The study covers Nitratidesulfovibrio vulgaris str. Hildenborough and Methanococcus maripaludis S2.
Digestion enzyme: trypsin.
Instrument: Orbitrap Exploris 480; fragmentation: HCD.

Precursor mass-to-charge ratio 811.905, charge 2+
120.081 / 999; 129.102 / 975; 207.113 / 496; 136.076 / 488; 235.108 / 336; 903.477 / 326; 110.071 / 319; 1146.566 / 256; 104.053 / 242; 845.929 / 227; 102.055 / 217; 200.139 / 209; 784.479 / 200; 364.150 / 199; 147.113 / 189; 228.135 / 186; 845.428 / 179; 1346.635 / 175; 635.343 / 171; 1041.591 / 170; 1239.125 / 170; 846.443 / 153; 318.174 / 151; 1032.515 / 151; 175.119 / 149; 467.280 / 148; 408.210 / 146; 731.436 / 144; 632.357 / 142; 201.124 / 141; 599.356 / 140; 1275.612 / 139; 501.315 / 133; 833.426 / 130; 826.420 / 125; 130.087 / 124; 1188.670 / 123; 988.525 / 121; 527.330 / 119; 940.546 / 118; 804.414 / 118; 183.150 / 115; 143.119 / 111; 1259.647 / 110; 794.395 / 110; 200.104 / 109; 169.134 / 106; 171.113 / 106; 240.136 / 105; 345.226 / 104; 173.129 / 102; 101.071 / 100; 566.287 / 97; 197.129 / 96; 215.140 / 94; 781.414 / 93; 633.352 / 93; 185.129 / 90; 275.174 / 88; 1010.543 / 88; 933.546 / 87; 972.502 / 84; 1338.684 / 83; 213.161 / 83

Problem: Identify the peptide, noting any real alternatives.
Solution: SFELNEGDVMGVLGR
P(correct): 90%
Other contenders: n/a

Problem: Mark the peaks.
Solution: 102.06 -> immonium E; 104.05 -> immonium M; 120.08 -> immonium F; 175.12 -> y1; 207.11 -> a2; 235.11 -> b2; 345.23 -> y3; 364.15 -> b3; 501.32 -> y5; 632.36 -> y6; 731.44 -> y7; 846.44 -> y8; 903.48 -> y9; 1032.52 -> y10; 1146.57 -> y11; 1259.65 -> y12

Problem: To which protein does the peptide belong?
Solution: Methyl coenzyme M reductase, component A2 (atwA, Q6LZK7, Methanococcus maripaludis), residues 23 to 37.

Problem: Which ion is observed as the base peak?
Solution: Ion: immonium F. m/z: 120.081. Corresponds to the immonium ion of phenylalanine.